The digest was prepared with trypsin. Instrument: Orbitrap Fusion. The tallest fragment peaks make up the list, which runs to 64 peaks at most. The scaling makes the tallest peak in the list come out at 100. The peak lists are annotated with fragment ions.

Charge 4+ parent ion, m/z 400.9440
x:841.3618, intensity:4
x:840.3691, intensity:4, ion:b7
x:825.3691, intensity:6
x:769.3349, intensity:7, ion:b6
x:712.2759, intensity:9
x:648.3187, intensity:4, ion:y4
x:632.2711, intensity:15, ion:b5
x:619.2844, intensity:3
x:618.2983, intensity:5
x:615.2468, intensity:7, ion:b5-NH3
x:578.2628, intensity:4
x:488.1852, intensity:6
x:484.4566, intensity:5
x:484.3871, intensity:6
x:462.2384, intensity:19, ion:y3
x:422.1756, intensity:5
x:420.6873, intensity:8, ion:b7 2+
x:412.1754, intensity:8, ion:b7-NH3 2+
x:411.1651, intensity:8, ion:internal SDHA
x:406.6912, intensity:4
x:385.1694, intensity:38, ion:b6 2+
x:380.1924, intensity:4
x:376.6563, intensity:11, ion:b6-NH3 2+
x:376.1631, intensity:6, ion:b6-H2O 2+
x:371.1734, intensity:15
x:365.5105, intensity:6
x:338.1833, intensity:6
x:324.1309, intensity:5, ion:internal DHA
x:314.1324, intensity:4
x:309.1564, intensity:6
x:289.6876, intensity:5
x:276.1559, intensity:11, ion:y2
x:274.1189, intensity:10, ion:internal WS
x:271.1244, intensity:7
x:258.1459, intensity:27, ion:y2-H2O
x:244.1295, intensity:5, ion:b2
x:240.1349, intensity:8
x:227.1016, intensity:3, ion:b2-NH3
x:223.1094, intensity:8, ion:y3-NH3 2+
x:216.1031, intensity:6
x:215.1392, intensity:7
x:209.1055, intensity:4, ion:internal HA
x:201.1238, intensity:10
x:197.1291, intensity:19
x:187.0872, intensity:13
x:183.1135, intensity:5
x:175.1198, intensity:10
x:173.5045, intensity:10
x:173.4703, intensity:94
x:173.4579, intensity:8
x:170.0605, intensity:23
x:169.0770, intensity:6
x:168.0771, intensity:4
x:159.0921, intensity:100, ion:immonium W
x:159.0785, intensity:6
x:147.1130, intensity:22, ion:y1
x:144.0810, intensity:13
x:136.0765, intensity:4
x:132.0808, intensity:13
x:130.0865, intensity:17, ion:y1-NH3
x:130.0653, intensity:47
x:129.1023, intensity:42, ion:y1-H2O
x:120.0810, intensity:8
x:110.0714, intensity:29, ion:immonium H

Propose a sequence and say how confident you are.
KDWSDHALWWEK, probability 0.99

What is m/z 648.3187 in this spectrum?
Peak at m/z 648.3187, assigned y4: the last 4 residues (WWEK), charge 1+.

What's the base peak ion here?
The ion immonium W gives the peak at m/z 159.0921; it corresponds to the immonium ion of tryptophan.

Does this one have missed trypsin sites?
Yes, 1: after K1.

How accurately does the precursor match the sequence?
The calculated m/z equals 400.9440; accordingly, the error equals -0.1 ppm.